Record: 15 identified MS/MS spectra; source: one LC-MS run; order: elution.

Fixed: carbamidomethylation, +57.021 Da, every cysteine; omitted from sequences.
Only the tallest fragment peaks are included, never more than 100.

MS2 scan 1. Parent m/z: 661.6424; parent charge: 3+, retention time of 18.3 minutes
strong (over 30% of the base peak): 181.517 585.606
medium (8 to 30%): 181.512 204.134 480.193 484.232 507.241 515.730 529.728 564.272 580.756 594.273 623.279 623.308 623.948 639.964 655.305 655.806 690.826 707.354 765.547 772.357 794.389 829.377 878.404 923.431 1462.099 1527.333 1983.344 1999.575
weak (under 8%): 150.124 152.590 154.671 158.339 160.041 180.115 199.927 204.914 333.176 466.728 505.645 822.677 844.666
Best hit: LDPNYAPNEEM[Oxidation]KTTTSR
Probability: 90%
Also possible: -
Ions assigned: 585.61: y15³⁺ | 623.31: y11-CH4SO²⁺ | 623.95: y16³⁺ | 655.31: y11²⁺ | 655.81: y11²⁺ iso1 | 690.83: y12²⁺ | 772.36: y13²⁺ | 829.38: y14²⁺

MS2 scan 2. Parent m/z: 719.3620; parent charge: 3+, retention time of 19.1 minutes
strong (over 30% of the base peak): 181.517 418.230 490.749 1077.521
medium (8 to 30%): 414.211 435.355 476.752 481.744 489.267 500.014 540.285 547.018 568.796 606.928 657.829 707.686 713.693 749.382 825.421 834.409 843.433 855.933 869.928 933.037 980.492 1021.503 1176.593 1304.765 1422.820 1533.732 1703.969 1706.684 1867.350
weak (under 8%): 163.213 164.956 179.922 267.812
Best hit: RSPSGASLSHVGPSSPYAPSSK
Probability: 90%
Also possible: -
Ions assigned: 418.23: y4 | 481.74: b10-H2O²⁺ | 489.27: y5 | 490.75: b10²⁺ | 540.29: b11²⁺ | 568.80: b12²⁺ | 713.69: prec-NH3³⁺ | 749.38: y7 | 825.42: b9-H2O | 834.41: b17²⁺ | 843.43: b9 | 855.93: y18-H2O²⁺ | 869.93: b18²⁺ | 980.49: b10 | 1077.52: y11 | 1176.59: y12

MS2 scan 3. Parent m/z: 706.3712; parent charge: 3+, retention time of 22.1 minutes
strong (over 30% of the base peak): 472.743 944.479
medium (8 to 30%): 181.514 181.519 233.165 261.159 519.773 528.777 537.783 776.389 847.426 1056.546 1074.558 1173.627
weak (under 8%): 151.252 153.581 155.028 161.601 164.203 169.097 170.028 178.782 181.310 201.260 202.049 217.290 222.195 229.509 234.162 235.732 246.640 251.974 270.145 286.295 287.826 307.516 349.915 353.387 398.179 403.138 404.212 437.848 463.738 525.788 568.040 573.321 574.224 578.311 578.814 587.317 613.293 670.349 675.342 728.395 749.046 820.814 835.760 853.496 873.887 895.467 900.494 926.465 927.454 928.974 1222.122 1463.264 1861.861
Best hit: LFGQKPGTASSVPATSANAANK
Probability: 90%
Also possible: -
Ions assigned: 169.10: int(PA) | 233.17: a2 | 261.16: b2 | 270.15: int(PAT) | 463.74: y10-H2O²⁺ | 472.74: y10²⁺ | 528.78: b11-H2O²⁺ | 537.78: b11²⁺ | 578.31: b12-H2O²⁺ | 578.81: b12-H2O²⁺ iso1 | 587.32: b12²⁺ | 675.34: y7 | 776.39: y8 | 847.43: y9 | 900.49: b9 | 926.47: y10-H2O | 927.45: y10-NH3 | 928.97: b20²⁺ | 944.48: y10 | 1056.55: b11-H2O | 1074.56: b11 | 1173.63: b12

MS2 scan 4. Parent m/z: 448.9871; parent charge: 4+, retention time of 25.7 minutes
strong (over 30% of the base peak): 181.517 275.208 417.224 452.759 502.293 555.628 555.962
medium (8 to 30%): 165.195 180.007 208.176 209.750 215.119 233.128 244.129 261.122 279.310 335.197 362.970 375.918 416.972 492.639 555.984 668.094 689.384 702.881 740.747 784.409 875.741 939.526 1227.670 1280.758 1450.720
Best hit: GAPYACGLVSKDALDKK
Probability: 90%
Also possible: -
Ions assigned: 275.21: y2 | 335.20: y9³⁺ | 416.97: y15⁴⁺ | 417.22: y15⁴⁺ iso1 | 452.76: y8²⁺ | 502.29: y9²⁺ | 555.63: y15³⁺ | 555.96: y15³⁺ iso1 | 689.38: y6 | 702.88: y13²⁺ | 784.41: y14²⁺

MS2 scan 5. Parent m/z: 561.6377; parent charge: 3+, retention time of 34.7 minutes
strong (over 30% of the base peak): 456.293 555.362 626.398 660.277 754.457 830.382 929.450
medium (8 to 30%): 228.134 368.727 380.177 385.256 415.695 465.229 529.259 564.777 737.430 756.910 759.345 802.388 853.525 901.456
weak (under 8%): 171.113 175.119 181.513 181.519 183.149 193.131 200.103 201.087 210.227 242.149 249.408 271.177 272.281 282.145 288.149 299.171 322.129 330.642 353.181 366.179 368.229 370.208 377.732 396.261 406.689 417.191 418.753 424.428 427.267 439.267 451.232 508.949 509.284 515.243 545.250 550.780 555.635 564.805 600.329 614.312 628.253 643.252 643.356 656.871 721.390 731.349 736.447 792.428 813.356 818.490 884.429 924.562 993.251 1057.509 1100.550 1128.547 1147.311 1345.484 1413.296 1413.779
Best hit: RMEQDVAVQAVAPLR
Probability: 99%
Also possible: -
Ions assigned: 171.11: int(VA) | 175.12: y1 | 193.13: y3²⁺ | 200.10: int(QA) | 228.13: int(VQ) | 242.15: int(AVA) | 271.18: y2-NH3 | 288.15: b2 | 299.17: int(AVQ) | 322.13: b5-NH3²⁺ | 330.64: b5²⁺ | 368.23: y3-NH3 | 370.21: int(AVQA) | 377.73: y7²⁺ | 380.18: b6²⁺ | 385.26: y3 | 406.69: b7-H2O²⁺ | 415.70: b7²⁺ | 417.19: b3 | 418.75: y8-NH3²⁺ | 427.27: y8²⁺ | 439.27: y4-NH3 | 456.29: y4 | 465.23: b8²⁺ | 529.26: b9²⁺ | 545.25: b4 | 555.36: y5 | 555.64: prec-H2O³⁺ | 564.78: b10²⁺ | 614.31: b11²⁺ | 626.40: y6 | 643.25: b5-NH3 | 660.28: b5 | 731.35: a6 | 737.43: y7-NH3 | 754.46: y7 | 759.35: b6 | 802.39: a7 | 813.36: b7-NH3 | 830.38: b7 | 853.53: y8 | 901.46: a8 | 924.56: y9 | 929.45: b8 | 1057.51: b9 | 1100.55: a10 | 1128.55: b10

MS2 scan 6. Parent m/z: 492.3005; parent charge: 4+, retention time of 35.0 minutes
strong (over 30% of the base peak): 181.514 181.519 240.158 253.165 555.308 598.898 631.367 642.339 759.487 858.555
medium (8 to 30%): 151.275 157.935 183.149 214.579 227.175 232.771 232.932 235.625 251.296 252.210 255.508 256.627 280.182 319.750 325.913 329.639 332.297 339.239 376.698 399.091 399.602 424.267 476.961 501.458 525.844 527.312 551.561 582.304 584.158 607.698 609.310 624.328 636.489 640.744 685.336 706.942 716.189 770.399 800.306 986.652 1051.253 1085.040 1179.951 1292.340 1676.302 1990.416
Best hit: LRPGMSQPLKVVFRPLK
Probability: 90%
Also possible: -
Ions assigned: 253.17: b2-NH3 | 339.24: y3-H2O | 376.70: b7-H2O²⁺ | 399.60: y10³⁺ | 424.27: b4 | 527.31: a5 | 555.31: b5 | 598.90: y10²⁺ | 624.33: b6-H2O | 642.34: b6 | 759.49: y6 | 770.40: b7 | 858.56: y7 | 986.65: y8

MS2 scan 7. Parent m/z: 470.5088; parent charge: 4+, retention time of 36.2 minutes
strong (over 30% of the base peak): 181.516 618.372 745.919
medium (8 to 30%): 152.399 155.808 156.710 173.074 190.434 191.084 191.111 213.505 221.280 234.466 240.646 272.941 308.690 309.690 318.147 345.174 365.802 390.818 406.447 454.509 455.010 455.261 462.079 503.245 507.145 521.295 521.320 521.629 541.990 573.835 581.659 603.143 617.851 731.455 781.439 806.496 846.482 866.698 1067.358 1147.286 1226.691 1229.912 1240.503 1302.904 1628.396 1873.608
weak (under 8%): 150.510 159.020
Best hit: M[Oxidation]AVASGLSTAKDLPAFRK
Probability: 90%
Also possible: -
Ions assigned: 191.08: a2 | 309.69: y5²⁺ | 318.15: b3 | 345.17: int(SGLS) | 454.51: prec-CH4SO⁴⁺ | 521.30: y15³⁺ | 521.32: y4 | 521.63: y15³⁺ iso1 | 573.84: y10²⁺ | 618.37: y5 | 731.46: y6 | 745.92: y14²⁺ | 781.44: y15²⁺ | 846.48: y7

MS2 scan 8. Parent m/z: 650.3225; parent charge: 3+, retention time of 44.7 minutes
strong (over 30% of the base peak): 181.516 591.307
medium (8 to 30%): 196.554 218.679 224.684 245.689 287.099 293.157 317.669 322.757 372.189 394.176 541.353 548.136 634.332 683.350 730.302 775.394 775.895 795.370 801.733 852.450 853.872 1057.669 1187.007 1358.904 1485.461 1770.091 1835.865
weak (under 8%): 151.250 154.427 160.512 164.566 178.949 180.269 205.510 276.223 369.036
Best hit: DGNLPSPSPPPGQAPSAFGR
Probability: 90%
Also possible: -
Ions assigned: 287.10: b3 | 317.67: y6²⁺ | 591.31: y12²⁺ | 634.33: y6 | 683.35: y14²⁺ | 775.39: y16²⁺ | 775.90: y16²⁺ iso1

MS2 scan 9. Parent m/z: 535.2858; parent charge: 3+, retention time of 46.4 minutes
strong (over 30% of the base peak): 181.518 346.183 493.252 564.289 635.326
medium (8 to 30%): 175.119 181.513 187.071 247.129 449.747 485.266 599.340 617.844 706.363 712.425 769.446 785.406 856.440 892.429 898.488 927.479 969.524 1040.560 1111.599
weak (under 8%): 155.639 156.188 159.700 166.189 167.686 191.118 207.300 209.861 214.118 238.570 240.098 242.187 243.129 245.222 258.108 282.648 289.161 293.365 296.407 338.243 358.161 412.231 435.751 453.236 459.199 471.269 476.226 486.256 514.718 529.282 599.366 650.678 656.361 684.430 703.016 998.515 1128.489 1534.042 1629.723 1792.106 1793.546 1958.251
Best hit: LKEDILGEAAAFGNR
Probability: 99%
Also possible: -
Ions assigned: 175.12: y1 | 187.07: int(GE) | 214.12: int(AAA) | 240.10: int(GEA-H2O) | 242.19: b2 | 247.13: y4²⁺ | 258.11: int(GEA) | 282.65: y5²⁺ | 289.16: y2 | 346.18: y3 | 358.16: int(EDI) | 449.75: b8²⁺ | 476.23: y4-NH3 | 485.27: b9²⁺ | 486.26: b4 | 493.25: y4 | 529.28: prec-H2O³⁺ | 564.29: y5 | 599.34: b5 | 635.33: y6 | 684.43: a6 | 706.36: y7 | 712.43: b6 | 769.45: b7 | 892.43: y9 | 898.49: b8 | 969.52: b9 | 1040.56: b10 | 1111.60: b11

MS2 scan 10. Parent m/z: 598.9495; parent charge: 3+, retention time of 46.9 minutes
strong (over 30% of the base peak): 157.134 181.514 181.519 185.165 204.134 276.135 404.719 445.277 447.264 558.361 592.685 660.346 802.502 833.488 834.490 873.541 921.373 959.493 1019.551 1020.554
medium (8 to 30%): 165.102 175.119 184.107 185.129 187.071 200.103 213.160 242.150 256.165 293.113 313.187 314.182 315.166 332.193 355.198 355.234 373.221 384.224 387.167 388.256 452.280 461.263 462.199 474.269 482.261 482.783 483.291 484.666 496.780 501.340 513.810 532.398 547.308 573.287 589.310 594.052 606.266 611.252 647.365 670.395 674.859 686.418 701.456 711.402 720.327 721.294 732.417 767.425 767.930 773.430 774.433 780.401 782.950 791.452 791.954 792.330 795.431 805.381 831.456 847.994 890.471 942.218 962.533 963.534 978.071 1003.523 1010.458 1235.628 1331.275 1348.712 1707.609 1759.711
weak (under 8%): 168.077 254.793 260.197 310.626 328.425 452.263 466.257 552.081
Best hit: AIQAVDIYEADGENMR
Probability: 90%
Also possible: -
Ions assigned: 157.13: a2 | 175.12: y1 | 185.13: b2 | 313.19: b3 | 384.22: b4 | 483.29: b5 | 606.27: y5 | 711.40: b7 | 721.29: y6 | 792.33: y7 | 921.37: y8
Further peaks fit a co-eluting peptide: KQFGQAIGEFQLIQGK [z=3] - 204.13: y2 | 332.19: y3 | 445.28: y4 | 558.36: y5 | 589.31: b5 | 660.35: b6 | 686.42: y6 | 773.43: b7 | 833.49: y7 | 959.49: b9 | 962.53: y8 | 1019.55: y9

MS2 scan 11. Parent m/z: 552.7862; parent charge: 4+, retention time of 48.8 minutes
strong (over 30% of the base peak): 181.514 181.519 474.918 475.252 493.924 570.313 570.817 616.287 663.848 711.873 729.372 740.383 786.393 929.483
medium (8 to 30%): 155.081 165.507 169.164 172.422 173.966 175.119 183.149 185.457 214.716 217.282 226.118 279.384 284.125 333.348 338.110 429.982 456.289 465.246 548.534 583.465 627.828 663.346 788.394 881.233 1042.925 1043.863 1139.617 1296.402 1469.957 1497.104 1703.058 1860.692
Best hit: MRAEAGLGPADPLPDKWLDR
Probability: 90%
Also possible: -
Ions assigned: 155.08: int(GP) | 175.12: y1 | 226.12: int(GPA) | 284.13: int(PAD) | 465.25: y7²⁺ | 474.92: y12³⁺ | 475.25: y12³⁺ iso1 | 493.92: y13³⁺ | 548.53: prec-NH3⁴⁺ | 570.31: y9²⁺ | 570.82: y9²⁺ iso1 | 616.29: b6 | 627.83: y10²⁺ | 663.35: y11²⁺ | 711.87: y12²⁺ | 729.37: b7 | 740.38: y13²⁺ | 786.39: b8 | 929.48: y7 | 1139.62: y9

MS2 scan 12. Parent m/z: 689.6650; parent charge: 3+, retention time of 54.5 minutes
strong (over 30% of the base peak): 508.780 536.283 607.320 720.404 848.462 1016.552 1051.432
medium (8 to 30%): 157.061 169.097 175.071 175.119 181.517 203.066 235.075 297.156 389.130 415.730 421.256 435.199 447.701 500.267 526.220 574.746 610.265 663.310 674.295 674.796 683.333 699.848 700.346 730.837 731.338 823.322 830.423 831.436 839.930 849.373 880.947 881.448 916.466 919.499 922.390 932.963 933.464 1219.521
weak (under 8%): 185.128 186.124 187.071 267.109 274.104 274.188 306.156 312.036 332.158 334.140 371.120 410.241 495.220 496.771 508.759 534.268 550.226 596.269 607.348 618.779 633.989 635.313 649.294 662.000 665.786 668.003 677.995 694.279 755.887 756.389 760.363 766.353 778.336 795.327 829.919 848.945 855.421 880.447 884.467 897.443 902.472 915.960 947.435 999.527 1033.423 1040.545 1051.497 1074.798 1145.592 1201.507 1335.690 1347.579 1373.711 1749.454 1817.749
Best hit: SDADPAHEVEPAQLADFVR
Probability: 99%
Also possible: -
Ions assigned: 169.10: int(PA) | 175.07: a2 | 175.12: y1 | 185.13: int(LA) | 187.07: int(DA) | 203.07: b2 | 267.11: int(HE) | 274.10: b3 | 274.19: y2 | 297.16: int(PAQ) | 306.16: int(PAH) | 334.14: int(ADF) | 371.12: b4-H2O | 389.13: b4 | 410.24: int(PAQL) | 415.73: y7-H2O²⁺ | 421.26: y3 | 435.20: int(PAHE) | 495.22: int(HEVE) | 500.27: y9-NH3²⁺ | 508.78: y9²⁺ | 526.22: b10²⁺ | 534.27: int(PAHEV) | 536.28: y4 | 574.75: b11²⁺ | 607.32: y5 | 610.27: b12²⁺ | 663.31: int(PAHEVE) | 665.79: b13-NH3²⁺ | 674.30: b13²⁺ | 674.80: b13²⁺ iso1 | 694.28: b7 | 720.40: y6 | 730.84: b14²⁺ | 731.34: b14²⁺ iso1 | 755.89: y13²⁺ | 756.39: y13²⁺ iso1 | 766.35: b15²⁺ | 795.33: a8 | 823.32: b8 | 831.44: y7-NH3 | 839.93: y15²⁺ | 848.46: y7 | 897.44: y16²⁺ | 902.47: y8-NH3 | 919.50: y8 | 922.39: b9 | 932.96: y17²⁺ | 933.46: y17²⁺ iso1 | 999.53: y9-NH3 | 1016.55: y9 | 1033.42: b10-H2O | 1051.43: b10 | 1145.59: y10 | 1201.51: b12-H2O | 1219.52: b12 | 1347.58: b13 | 1373.71: y12

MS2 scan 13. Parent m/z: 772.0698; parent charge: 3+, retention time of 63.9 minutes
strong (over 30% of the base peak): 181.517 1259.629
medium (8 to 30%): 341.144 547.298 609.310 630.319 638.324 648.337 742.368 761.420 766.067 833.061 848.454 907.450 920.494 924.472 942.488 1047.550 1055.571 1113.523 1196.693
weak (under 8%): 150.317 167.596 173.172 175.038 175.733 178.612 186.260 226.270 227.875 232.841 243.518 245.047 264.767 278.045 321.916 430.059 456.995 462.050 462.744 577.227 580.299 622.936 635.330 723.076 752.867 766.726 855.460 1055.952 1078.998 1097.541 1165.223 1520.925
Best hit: QKGEELGISLPDQASLALMADK
Probability: 90%
Also possible: -
Ions assigned: 341.14: int(PDQ) | 462.74: b9-H2O²⁺ | 630.32: y12²⁺ | 648.34: y6 | 742.37: b7 | 761.42: y7 | 766.07: prec-H2O³⁺ | 848.45: y8 | 855.46: b8 | 924.47: b9-H2O | 942.49: b9 | 1047.55: y10 | 1055.57: b10 | 1259.63: y12

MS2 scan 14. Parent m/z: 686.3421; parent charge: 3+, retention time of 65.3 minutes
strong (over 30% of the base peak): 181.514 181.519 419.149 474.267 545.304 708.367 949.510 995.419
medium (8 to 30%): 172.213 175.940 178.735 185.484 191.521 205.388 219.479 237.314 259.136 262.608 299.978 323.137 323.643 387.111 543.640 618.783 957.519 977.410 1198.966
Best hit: EADEHWQVLQLYAGELR
Probability: 90%
Also possible: -
Ions assigned: 474.27: y4 | 545.30: y5 | 618.78: b10²⁺ | 708.37: y6 | 949.51: y8 | 977.41: b8-H2O | 995.42: b8

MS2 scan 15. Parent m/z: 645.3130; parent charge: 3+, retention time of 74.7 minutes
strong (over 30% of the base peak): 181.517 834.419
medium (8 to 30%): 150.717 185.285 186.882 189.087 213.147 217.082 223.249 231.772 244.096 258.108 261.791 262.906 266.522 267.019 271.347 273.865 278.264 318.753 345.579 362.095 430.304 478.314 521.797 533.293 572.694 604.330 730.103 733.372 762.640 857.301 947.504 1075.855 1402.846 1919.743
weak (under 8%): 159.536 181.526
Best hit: SELEAAQEELTEALESGK
Probability: 90%
Also possible: -
Ions assigned: 189.09: a2 | 217.08: b2 | 533.29: y5 | 604.33: y6 | 733.37: y7 | 834.42: y8 | 947.50: y9

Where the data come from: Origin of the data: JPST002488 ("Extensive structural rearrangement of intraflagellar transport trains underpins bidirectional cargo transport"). Species sampled: Chlamydomonas reinhardtii. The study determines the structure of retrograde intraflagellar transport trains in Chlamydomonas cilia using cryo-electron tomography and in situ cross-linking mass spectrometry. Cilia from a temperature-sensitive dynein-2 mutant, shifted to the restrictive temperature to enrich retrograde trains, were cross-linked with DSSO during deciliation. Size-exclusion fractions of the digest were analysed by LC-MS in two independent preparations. Deciliated cilia cross-linked in situ with 1 mM DSSO, acetone precipitated, reduced, alkylated, digested with trypsin/LysC, C18 desalted, fractionated by Superdex 30 size exclusion chromatography; Orbitrap Eclipse LC-MS with FAIMS at several compensation voltages. Sample details: strain: CC-4422 (dhc1b-3, mt+); genotype: dhc1b-3 temperature-sensitive dynein-2 heavy chain mutant; material: cilia; treatment: 34 °C for 10 hours, in situ DSSO cross-linking; medium: Tris-acetate-phosphate (TAP); extract: DSSO cross-linked peptides, size exclusion chromatography fraction; fraction: SEC C4. Enzymatic digestion was performed using trypsin. Instrument | Orbitrap Eclipse.